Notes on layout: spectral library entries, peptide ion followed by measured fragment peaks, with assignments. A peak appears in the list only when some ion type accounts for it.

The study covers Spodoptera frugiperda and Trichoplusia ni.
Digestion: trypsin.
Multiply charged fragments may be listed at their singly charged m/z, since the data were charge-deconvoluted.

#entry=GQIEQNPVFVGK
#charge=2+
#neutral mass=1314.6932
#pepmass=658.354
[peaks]
1. 129.102|39 <y(1)-H2O>
2. 147.113|70 <y(1)>
3. 169.061|302 <b(2)-NH3>
4. 186.088|999 <b(2)>
5. 186.123|74 <y(2)-H2O>
6. 197.130|56 <int. PV>
7. 204.134|514 <y(2)>
8. 212.102|63 <int. NP>
9. 243.135|73 <int. IE>
10. 299.172|94 <b(3)>
11. 303.203|171 <y(3)>
12. 344.196|76 <int. PVF>
13. 371.192|53 <int. QIE>
14. 450.272|336 <y(4)>
15. 646.399|457 <y(6)>
16. 760.439|265 <y(7)>
17. 871.467|62 <y(8)-NH3>
18. 888.499|190 <y(8)>
19. 1000.521|69 <y(9)-NH3>
20. 1017.537|579 <y(9)>
21. 1130.624|273 <y(10)>
END
How sure: 0.99

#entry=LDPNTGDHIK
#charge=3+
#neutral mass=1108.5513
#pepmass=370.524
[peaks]
1. 110.072|901 <imm. H>
2. 129.102|683 <y(1)-H2O>
3. 130.086|560 <y(1)-NH3>
4. 147.113|681 <y(1)>
5. 201.123|999 <a(2)>
6. 229.118|529 <b(2)>
7. 260.197|264 <y(2)>
8. 310.114|344 <int. GDH>
9. 366.175|69 <int. DHI>
10. 397.256|365 <y(3)>
11. 411.160|313 <int. TGDH>
12. 432.222|62 <y(8)-H2O^2+>
13. 485.199|137 <int. PNTGD>
14. 551.292|55 <y(5)-H2O>
15. 569.303|314 <y(5)>
16. 622.257|440 <int. PNTGDH>
17. 652.339|160 <y(6)-H2O>
18. 670.352|521 <y(6)>
19. 766.383|125 <y(7)-H2O>
20. 767.370|362 <y(7)-NH3>
21. 784.394|559 <y(7)>
22. 864.424|209 <y(8)-NH3>
23. 881.448|323 <y(8)>
END
How sure: 0.99

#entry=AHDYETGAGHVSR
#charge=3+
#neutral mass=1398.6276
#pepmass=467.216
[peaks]
1. 136.076|999 <imm. Y>
2. 175.119|105 <y(1)>
3. 181.108|90 <a(2)>
4. 209.104|303 <b(2)>
5. 262.153|190 <y(2)>
6. 278.151|56 <y(5)^2+>
7. 361.221|199 <y(3)>
8. 448.225|78 <y(9)-H2O^2+>
9. 498.281|73 <y(4)>
10. 555.300|261 <y(5)>
11. 683.359|346 <y(7)>
12. 784.412|357 <y(8)>
13. 913.447|87 <y(9)>
14. 1328.594|129 <y(12)>
END
How sure: 0.99